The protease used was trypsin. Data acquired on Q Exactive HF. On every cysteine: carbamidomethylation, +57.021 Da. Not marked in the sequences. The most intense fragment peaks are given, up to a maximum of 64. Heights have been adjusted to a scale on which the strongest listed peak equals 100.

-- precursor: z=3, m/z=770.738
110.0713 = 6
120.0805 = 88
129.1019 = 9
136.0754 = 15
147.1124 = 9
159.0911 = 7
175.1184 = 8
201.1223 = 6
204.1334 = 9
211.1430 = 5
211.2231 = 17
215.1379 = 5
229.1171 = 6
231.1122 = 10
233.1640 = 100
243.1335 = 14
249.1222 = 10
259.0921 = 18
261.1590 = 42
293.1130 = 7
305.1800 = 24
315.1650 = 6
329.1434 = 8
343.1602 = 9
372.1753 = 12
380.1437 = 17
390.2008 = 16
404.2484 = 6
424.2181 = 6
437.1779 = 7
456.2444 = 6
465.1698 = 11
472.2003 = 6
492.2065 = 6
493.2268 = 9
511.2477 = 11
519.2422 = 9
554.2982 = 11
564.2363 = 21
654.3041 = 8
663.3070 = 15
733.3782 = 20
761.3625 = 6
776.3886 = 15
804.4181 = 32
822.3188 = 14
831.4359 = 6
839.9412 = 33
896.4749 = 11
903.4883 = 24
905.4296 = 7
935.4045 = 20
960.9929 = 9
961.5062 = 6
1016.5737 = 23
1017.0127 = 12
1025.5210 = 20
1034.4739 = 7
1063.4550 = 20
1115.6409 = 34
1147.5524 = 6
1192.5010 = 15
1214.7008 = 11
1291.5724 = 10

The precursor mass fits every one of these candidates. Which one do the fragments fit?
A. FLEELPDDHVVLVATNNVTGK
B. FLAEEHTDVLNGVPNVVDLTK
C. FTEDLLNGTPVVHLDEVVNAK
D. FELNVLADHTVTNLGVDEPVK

FLEELPDDHVVLVATNNVTGK (A). The b and y ions that match come to 17 for A, 3 for B, 2 for C and 3 for D.

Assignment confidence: 0.99
Peak identities:
| m/z | ion |
|---|---|
| 110.0713 | H immonium |
| 120.0805 | F immonium |
| 129.1019 | y1-H2O |
| 147.1124 | y1 |
| 201.1223 | internal VT |
| 204.1334 | y2 |
| 211.1430 | internal LP |
| 215.1379 | internal LE-CO |
| 233.1640 | a2 |
| 243.1335 | internal LE |
| 259.0921 | internal EE |
| 261.1590 | b2 |
| 305.1800 | y3 |
| 315.1650 | internal NVT |
| 372.1753 | internal LEE |
| 390.2008 | b3 |
| 404.2484 | y4 |
| 465.1698 | internal PDDH |
| 519.2422 | b4 |
| 564.2363 | internal PDDHV |
| 663.3070 | internal PDDHVV |
| 733.3782 | y7 |
| 804.4181 | y8 |
| 831.4359 | y16-NH3^2 |
| 839.9412 | b15^2 |
| 896.4749 | y17^2 |
| 903.4883 | y9 |
| 960.9929 | y18^2 |
| 1016.5737 | y10 |
| 1017.0127 | y19-NH3^2 |
| 1025.5210 | y19^2 |
| 1115.6409 | y11 |
| 1214.7008 | y12 |